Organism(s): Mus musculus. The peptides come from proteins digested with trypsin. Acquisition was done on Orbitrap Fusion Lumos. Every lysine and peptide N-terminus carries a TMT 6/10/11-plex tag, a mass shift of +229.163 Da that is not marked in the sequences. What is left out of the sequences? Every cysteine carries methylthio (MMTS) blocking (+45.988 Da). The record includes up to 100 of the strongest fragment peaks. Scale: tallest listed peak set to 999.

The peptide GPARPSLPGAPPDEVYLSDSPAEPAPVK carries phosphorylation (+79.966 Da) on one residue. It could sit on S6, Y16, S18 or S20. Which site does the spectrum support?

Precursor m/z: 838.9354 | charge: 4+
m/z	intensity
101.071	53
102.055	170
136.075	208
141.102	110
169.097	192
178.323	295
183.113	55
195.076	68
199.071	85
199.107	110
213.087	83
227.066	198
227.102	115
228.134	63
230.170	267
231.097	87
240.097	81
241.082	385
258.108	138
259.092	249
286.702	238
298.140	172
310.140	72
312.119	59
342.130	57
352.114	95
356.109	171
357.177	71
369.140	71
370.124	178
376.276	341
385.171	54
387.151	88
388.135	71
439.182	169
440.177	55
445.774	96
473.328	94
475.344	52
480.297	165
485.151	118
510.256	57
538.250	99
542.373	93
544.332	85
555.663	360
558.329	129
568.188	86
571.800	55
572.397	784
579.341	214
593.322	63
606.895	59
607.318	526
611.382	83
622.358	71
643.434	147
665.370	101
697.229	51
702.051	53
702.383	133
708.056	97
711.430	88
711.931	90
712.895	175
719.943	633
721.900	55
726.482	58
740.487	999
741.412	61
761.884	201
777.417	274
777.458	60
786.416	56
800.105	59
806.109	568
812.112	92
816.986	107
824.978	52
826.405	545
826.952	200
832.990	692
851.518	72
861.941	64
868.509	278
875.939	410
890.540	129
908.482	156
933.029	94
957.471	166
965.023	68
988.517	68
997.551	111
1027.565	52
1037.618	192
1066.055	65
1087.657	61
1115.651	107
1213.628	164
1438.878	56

So it is S6: GPARPS[Phospho]LPGAPPDEVYLSDSPAEPAPVK. ion(s): b10²⁺ at 607.318, b14²⁺ at 826.405 and b15²⁺ at 875.939 | fits: S6 | does not fit: Y16. On the basis of b10²⁺ at 607.318, b14²⁺ at 826.405 and b15²⁺ at 875.939, the site that fits is S6, not S18. Putting the modification on S6 matches b10²⁺ at 607.318, b14²⁺ at 826.405 and b15²⁺ at 875.939; putting it on S20 does not.

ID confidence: very strong, 99%
Marked peaks:
740.487  y5
572.397  y3
826.405  b14²⁺
607.318  b10²⁺
875.939  b15²⁺
376.276  y1
777.417  b14-H3PO4²⁺
230.170  whole tag
286.702  y3²⁺
136.075  imm Y
761.884  b13²⁺
826.952  b15-H3PO4²⁺
1037.618  y8
169.097  PA internal
712.895  b13-H3PO4²⁺
298.140  PAE internal
102.055  imm E
439.182  PPDE internal
957.471  b16²⁺
1213.628  b10
908.482  b16-H3PO4²⁺
643.434  y4
890.540  b7-H3PO4
558.329  b10-H3PO4²⁺
227.102  EP internal
141.102  PA-CO internal
199.107  EP-CO internal
1115.651  b10-H3PO4
538.250  PPDEV internal
445.774  b7-H3PO4²⁺
387.151  SDSP internal
213.087  PD internal
611.382  b4
310.140  PPD internal
851.518  y6-H2O
965.023  b17-H3PO4²⁺
988.517  b7
1066.055  b19-H3PO4²⁺
777.458  b6-H3PO4
342.130  PDE internal
571.800  b9²⁺
385.171  SPAE internal
475.344  y2